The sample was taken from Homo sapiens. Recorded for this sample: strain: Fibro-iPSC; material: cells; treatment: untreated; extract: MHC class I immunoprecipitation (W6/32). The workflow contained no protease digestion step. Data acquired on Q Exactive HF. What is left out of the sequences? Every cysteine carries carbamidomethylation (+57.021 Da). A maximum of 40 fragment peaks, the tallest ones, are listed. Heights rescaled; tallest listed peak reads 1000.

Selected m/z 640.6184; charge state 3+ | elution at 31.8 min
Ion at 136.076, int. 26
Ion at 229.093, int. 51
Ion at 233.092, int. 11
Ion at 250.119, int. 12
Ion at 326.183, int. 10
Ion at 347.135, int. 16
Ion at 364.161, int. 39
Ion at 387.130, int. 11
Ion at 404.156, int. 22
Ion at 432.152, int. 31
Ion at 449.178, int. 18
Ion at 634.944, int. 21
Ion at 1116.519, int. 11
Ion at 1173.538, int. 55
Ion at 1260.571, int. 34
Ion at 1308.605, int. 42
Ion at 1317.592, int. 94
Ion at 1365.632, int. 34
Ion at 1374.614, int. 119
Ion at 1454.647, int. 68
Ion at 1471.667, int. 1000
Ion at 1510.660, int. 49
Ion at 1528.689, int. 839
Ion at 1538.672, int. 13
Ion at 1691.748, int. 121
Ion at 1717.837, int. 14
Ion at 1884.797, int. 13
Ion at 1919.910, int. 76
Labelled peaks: 136.076: imm. Y, 229.093: b3, 432.152: b5-NH3, 449.178: b5, 634.944: precursor-NH3^3, 1116.519: y11, 1173.538: y12, 1260.571: y13, 1317.592: y14, 1374.614: y15, 1454.647: y16-NH3, 1471.667: y16, 1528.689: y17, 1691.748: y18
Best candidate: GGNYGPGGSGGSGGYGGRSRY [good, 90%]
Mods: none; Formula: C79H114N28O29; Error: +1.4 ppm; Intensity explained: 87%; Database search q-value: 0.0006; Organism: Homo sapiens